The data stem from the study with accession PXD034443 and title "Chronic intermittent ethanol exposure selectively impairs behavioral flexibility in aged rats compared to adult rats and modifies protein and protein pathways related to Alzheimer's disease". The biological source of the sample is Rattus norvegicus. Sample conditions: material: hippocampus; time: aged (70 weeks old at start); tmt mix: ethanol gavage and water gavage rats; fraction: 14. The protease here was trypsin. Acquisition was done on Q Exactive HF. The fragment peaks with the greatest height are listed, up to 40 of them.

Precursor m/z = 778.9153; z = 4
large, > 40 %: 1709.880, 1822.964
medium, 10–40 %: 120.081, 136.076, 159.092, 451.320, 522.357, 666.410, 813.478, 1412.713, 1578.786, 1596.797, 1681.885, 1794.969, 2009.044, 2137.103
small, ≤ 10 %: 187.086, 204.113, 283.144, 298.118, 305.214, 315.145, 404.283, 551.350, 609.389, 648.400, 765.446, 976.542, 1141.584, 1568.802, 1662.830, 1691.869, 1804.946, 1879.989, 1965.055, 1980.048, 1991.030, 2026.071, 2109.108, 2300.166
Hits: {"[TMTpro]-VFVDNFDRDPSLIWQYFGSAK[TMTpro]": "99%"}
Modifications: a TMTpro tag on the N-terminus and a TMTpro tag on K21
Theoretical neutral mass: 3111.6315 Da
Mass error: +0.2 ppm
Matched intensity: 94%
Backbone bonds with an ion: 15 of 20
From protein: Voltage-dependent calcium channel subunit alpha-2/delta-3 (Cacna2d3, Q8CFG5)
Residues: 198-218
Species: Rattus norvegicus
Precursor neutral mass: 3111.632 Da
Order taken from the database: V3-D4, N5-D7, R8-D9, P10-S11
Peak assignments: imm F = 120.081, imm Y = 136.076, imm W = 159.092, whole tag = 305.214, int. WQ = 315.145, b1 = 404.283, y1 = 451.320, y2 = 522.357, b2 = 551.350, y3 = 609.389, y4-H2O = 648.400, y4 = 666.410, b4 = 765.446, y5 = 813.478, y6 = 976.542, b7 = 1141.584, b9 = 1412.713, a11 = 1568.802, b11-H2O = 1578.786, b11 = 1596.797, a12 = 1681.885, b12-H2O = 1691.869, b12 = 1709.880, a13 = 1794.969, b13-H2O = 1804.946, b13 = 1822.964, b14-H2O = 1991.030, b14 = 2009.044, a15 = 2109.108, b15 = 2137.103, b16 = 2300.166